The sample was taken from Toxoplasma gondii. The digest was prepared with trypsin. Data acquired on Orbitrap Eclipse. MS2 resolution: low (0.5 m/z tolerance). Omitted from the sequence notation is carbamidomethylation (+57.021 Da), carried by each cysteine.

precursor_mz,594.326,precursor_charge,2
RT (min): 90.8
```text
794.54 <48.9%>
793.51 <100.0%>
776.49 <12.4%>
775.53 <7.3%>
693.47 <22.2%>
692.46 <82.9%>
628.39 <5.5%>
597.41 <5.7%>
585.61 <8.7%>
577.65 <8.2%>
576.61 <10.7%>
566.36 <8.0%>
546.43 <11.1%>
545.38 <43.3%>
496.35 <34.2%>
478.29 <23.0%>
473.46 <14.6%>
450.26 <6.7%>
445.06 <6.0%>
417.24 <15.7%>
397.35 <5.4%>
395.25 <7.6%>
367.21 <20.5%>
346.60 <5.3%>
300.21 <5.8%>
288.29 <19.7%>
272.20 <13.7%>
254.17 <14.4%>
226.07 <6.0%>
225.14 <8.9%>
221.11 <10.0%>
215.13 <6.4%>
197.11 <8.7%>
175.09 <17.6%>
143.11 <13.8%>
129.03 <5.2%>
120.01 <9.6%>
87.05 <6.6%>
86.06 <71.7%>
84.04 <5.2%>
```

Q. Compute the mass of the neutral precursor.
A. The calculation (m/z − 1.00728) × 2 returns 1186.637 Da.

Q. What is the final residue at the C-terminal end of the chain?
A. R (arginine).

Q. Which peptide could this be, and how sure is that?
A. (pyro)-QLGLTFQELR
Probability: 0.99

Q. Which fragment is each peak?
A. y1 (175.09); y2 (288.29); y3 (417.24); y4 (545.38); y5 (692.46); y6 (793.51); y6(2+) (397.35); b2 (225.14); b4 (395.25); b5 (496.35); y6-H2O (775.53); y6-NH3 (776.49); y8-H2O(2+) (473.46); b5-H2O (478.29); a1 (84.04); a2 (197.11); a3 (254.17); a4 (367.21); precursor-H2O(2+) (585.61); imm(L/I) (86.06); imm(F) (120.01); y4 13C (546.43); y5 13C (693.47); y6 13C (794.54)

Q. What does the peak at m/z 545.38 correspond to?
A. The signal at m/z 545.38 is annotated y4: the last 4 residues (QELR), charge 1+.

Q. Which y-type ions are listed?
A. y1, y2, y3, y4, y5 and y6.

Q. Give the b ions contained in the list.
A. b2, b4 and b5.

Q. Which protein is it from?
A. PH domain-containing protein (TGME49_202120, S8GEJ5), residues 474 to 483.